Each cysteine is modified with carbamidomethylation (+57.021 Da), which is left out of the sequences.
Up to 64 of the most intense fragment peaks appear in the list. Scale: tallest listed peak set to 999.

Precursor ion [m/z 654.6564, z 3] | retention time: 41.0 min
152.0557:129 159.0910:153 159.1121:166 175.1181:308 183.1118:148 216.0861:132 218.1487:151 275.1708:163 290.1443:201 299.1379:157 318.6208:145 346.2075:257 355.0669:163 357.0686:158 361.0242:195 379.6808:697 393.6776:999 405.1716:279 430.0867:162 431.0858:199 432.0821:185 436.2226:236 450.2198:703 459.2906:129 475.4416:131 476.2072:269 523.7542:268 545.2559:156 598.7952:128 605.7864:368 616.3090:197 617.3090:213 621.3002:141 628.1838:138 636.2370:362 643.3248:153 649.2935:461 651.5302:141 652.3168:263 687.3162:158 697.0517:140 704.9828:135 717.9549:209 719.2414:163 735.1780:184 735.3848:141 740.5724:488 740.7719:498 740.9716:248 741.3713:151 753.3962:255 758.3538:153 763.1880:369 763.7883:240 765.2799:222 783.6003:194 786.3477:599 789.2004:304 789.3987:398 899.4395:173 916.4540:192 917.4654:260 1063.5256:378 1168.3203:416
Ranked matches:
#1 DERTFHIFYYMIAGAK (almost certain, 99%)
Formula: C92H132N22O24S | Calculated mass: 1960.9506 Da | Cleavages seen: 10 of 15
Fragment matches:
- 218.1487: y2
- 275.1708: y3
- 346.2075: y4
- 393.6776: b6²⁺
- 450.2198: b7²⁺
- 459.2906: y5
- 523.7542: b8²⁺
- 616.3090: y15³⁺
- 621.3002: a5
- 649.2935: b5
- 753.3962: y7
- 758.3538: a6
- 786.3477: b6
- 899.4395: b7
- 916.4540: y8
- 1063.5256: y9

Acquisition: Proteins were proteolysed with trypsin. How were the ions fragmented? By HCD.